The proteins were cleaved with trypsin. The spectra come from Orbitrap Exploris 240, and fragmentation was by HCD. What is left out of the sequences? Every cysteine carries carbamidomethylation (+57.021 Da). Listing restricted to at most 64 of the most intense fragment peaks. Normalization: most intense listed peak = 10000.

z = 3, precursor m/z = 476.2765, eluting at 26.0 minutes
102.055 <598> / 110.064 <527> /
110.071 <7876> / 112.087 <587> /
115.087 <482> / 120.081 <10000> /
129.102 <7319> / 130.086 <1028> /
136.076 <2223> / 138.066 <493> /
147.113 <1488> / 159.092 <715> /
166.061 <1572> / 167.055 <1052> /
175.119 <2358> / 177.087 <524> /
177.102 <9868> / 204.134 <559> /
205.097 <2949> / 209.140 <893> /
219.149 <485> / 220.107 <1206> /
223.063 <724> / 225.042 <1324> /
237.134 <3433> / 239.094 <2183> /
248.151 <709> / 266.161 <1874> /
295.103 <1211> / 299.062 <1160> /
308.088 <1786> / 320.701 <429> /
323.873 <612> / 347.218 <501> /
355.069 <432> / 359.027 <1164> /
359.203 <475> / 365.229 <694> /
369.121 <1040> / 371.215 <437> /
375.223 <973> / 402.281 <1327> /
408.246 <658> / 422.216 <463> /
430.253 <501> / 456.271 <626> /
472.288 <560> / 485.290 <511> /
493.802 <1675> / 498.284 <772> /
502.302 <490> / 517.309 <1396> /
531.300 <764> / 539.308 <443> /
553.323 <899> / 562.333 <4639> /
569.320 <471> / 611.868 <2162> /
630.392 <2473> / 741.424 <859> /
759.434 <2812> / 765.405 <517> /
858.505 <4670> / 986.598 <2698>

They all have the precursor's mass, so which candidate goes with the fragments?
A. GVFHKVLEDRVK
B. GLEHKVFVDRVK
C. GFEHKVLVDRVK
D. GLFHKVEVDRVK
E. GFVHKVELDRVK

GFVHKVELDRVK, labeled E. Matches among the b and y ions: 9 for A, 3 for B, 6 for C, 3 for D and 12 for E.

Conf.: high, 99%
Assignments: immonium F 120.08; a2 177.10; immonium H 110.07; y1-H2O 129.10; y7 858.51; y9++ 562.33; internal VH 237.13; b2 205.10; y6 759.43; y8 986.60; y5 630.39; y10++ 611.87; internal HK 266.16; y8++ 493.80; y1 147.11; y4 517.31; y3 402.28; y1-NH3 130.09; y9+++ 375.22; y9-H2O++ 553.32; internal VH-CO 209.14; y6-H2O 741.42; internal VHK 365.23; y10+++ 408.25; immonium E 102.06; immonium R-NH3 112.09; y8-NH3++ 485.29; b5 569.32; y6-H2O++ 371.22